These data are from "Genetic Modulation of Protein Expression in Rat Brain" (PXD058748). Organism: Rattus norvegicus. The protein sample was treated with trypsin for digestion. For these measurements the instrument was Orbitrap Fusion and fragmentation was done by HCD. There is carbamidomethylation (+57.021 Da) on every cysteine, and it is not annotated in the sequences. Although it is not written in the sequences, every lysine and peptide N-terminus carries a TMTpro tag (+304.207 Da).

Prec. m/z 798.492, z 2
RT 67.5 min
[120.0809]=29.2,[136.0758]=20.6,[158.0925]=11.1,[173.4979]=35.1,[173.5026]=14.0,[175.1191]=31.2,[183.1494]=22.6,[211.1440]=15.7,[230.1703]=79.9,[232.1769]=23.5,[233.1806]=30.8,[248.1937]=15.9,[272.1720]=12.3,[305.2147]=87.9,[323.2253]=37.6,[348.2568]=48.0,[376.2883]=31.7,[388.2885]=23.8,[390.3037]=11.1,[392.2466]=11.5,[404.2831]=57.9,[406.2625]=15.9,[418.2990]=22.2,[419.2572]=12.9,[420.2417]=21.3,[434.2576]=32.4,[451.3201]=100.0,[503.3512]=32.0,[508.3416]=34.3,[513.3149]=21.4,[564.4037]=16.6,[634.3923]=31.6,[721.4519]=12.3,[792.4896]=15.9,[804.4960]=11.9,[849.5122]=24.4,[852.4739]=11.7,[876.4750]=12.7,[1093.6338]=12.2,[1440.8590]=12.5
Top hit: VVMLGAGGVGK
How sure: almost certain
Mods: only the fixed ones; Formula: C59[13C]14H128N14[15N]4O18S; Calculated monoisotopic mass: 1594.9726 Da; Explained intensity: 41%; Backbone bonds with an ion: 8 of 10; From protein: GTP-binding protein Rit2 (Rit2, Q5BJQ5); Position in protein: 23-33; Measured neutral mass: 1594.969 Da; Residues the ladder does not order: G7-V9
Ions assigned: 305.2147 is tag ion, 376.2883 is a(1), 404.2831 is b(1), 451.3201 is y(1), 503.3512 is b(2), 508.3416 is y(2), 634.3923 is b(3), 721.4519 is y(5), 792.4896 is y(6), 804.4960 is b(5), 849.5122 is y(7), 1093.6338 is y(9)